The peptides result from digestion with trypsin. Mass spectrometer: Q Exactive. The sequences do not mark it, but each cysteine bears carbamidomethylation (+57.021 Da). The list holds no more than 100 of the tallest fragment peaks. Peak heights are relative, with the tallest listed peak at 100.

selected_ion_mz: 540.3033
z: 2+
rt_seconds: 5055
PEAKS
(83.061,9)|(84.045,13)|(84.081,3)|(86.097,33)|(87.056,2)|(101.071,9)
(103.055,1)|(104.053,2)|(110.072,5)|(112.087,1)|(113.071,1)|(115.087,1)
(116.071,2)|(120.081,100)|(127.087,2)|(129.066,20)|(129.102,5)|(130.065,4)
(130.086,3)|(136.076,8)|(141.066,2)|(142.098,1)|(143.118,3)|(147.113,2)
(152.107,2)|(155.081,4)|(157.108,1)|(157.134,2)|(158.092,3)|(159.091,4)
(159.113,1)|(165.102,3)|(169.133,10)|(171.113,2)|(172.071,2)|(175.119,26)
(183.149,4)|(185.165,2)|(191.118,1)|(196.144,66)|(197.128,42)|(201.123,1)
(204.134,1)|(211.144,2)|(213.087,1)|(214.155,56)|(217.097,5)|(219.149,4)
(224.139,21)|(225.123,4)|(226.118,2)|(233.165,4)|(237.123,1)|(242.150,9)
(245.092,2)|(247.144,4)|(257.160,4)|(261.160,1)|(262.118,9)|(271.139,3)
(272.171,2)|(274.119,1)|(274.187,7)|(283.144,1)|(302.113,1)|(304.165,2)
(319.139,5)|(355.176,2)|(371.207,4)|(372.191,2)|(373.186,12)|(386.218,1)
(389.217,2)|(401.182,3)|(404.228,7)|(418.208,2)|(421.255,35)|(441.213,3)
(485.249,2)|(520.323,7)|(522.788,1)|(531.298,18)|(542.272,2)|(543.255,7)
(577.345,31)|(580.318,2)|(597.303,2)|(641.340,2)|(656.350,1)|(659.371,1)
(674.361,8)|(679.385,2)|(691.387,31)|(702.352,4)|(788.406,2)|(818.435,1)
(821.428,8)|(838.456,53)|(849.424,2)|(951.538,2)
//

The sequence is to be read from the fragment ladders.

The precursor sits at m/z 540.3033 with charge 2+, so the neutral mass is 1078.592 Da.

y ladder, read from the C-terminal end, beginning with water plus a proton (19.018):
y1 175.119: +156.101 = R
y2 274.187: +99.068 = V
y3 421.255: +147.068 = F
y4 520.323: +99.068 = V
y5 577.345: +57.022 = G
y6 691.387: +114.042 = N
y7 838.456: +147.069 = F
y8 951.538: +113.082 = L/I
What is left from the last y ion to MH+: 128.06 = Q

Start at 1.007 (a proton) and follow the b series from the N-terminus:
b2 242.150: +241.143 = a gap, perhaps L/I + Q
b3 389.217: +147.067 = F

Assigned peptide QIFNGVFVR, theoretical mass 1078.592 Da. The ladders do not distinguish L from I.

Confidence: 99%
Fragment matches:
Imm-Q-NH3 84.045
Imm-L/I 86.097
Imm-N 87.056
a(1) 101.071
Imm-R-NH3 112.087
Imm-F 120.081
y(1)-H2O 157.108
y(1)-NH3 158.092
int(NG) 172.071
y(1) 175.119
a(2) 214.155
int(VF-CO) 219.149
b(2)-H2O 224.139
b(2)-NH3 225.123
int(IF-CO) 233.165
b(2) 242.150
int(VF) 247.144
y(2)-NH3 257.160
int(IF) 261.160
int(FN) 262.118
int(NGV) 271.139
y(2) 274.187
int(GVF) 304.165
int(FNG) 319.139
b(3)-H2O 371.207
b(3)-NH3 372.191
b(3) 389.217
y(3)-NH3 404.228
int(FNGV) 418.208
y(3) 421.255
b(4)-H2O 485.249
y(4) 520.323
p-H2O^2+ 531.298
b(5)-H2O 542.272
b(5)-NH3 543.255
y(5) 577.345
b(6)-H2O 641.340
y(6)-NH3 674.361
y(6) 691.387
b(7)-H2O 788.406
y(7)-NH3 821.428
y(7) 838.456
y(8) 951.538